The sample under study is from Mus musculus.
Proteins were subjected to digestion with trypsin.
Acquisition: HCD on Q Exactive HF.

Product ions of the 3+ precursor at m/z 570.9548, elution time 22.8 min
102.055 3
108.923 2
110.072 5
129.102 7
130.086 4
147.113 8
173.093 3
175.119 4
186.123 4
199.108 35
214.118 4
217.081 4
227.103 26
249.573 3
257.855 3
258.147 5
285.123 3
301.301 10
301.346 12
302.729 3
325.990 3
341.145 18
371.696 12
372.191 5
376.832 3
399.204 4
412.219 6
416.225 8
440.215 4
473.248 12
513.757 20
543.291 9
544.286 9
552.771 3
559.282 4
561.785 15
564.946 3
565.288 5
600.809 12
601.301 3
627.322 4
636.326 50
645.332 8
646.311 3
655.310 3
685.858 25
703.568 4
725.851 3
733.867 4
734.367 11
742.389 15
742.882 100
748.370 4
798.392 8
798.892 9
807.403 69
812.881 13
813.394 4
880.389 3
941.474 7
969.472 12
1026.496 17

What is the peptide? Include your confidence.
PENVASRSGAPTAGPGSR
Match confidence: 99%

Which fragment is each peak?
742.88 y16++, 807.40 y17++, 636.33 y14++, 199.11 a2, 227.10 b2, 685.86 y15++, 341.15 b3, 742.39 y8, 600.81 y13++, 473.25 y5, 371.70 y8++, 969.47 b10, 734.37 y16-NH3++, 798.89 y17-NH3++, 544.29 y6, 645.33 y7, 416.23 y4, 798.39 y17-H2O++, 941.47 a10, 412.22 a4, 258.15 int(VAS), 627.32 y7-H2O, 399.20 y4-NH3, 186.12 int(NV-CO), 175.12 y1, 214.12 int(NV), 440.22 b4, 173.09 int(TA), 102.06 imm. E, 564.95 p-H2O+++